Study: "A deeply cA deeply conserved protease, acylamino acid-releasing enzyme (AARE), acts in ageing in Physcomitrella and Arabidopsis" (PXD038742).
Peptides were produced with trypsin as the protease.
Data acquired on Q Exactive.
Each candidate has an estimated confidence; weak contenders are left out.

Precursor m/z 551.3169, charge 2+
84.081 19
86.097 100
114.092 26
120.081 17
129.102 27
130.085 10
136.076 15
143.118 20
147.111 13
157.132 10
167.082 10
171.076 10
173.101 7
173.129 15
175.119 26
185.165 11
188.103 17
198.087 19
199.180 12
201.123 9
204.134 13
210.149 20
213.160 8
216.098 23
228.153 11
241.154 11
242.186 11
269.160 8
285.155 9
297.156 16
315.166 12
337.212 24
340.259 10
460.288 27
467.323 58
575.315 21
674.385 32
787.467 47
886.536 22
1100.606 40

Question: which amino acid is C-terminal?
It is arginine (R).

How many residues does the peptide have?
It contains 10 residues.

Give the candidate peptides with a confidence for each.
1. NTVLVDALTR [0.99]

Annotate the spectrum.
175.119: y1, 460.288: y4, 575.315: y5, 674.385: y6, 787.467: y7, 886.536: y8, 216.098: b2, 315.166: b3, 198.087: b2-H2O, 297.156: b3-H2O, 188.103: a2, 173.129: int. TV-CO, 185.165: int. VL-CO, 201.123: int. TV, 213.160: int. VL, 86.097: imm. L/I

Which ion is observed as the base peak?
m/z 86.097 is identified as imm. L/I, representing the immonium ion of leucine or isoleucine.

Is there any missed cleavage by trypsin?
Zero.

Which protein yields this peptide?
Argonaute family member (LOC112282399, A0A2K1LB40, Physcomitrium patens), residues 880 to 889.

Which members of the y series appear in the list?
y1, y4, y5, y6, y7 and y8.